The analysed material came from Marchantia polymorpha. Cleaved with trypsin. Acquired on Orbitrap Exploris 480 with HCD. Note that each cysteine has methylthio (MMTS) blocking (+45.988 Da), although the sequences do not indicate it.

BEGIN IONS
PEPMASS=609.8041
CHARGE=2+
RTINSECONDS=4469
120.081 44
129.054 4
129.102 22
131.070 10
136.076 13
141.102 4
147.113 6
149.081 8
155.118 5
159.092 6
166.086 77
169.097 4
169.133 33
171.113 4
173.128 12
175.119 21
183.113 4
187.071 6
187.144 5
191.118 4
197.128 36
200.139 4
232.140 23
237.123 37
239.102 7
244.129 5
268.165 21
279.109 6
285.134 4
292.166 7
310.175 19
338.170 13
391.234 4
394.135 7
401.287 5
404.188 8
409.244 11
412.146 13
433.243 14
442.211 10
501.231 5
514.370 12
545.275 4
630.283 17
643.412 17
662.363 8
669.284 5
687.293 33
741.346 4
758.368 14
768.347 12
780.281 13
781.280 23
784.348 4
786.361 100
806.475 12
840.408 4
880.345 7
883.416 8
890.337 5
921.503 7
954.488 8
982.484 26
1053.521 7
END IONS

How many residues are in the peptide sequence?
A total of 12 residues.

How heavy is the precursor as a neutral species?
Neutral mass = 2 × (m/z − 1.00728) = 1217.594 Da.

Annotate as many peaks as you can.
166.086 -> y1 +F, 237.123 -> y2 +A, 433.243 -> y4 +PV, 244.129 -> b2 +KD, 501.231 -> b5 +EGA, 687.293 -> b7 +GE, 786.361 -> b8 +V, 883.416 -> b9 +P, 442.211 -> b9^2, 982.484 -> b10 +V, 1053.521 -> b11 +A, 669.284 -> b7-18, 768.347 -> b8-18, 758.368 -> a8, 954.488 -> a10, 169.133 -> int(VP-28), 171.113 -> int(VA), 187.071 -> int(EG), 197.128 -> int(VP), 268.165 -> int(PVA), 120.081 -> Imm-F

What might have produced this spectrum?
KDEGAGEVPVAF, probability 99%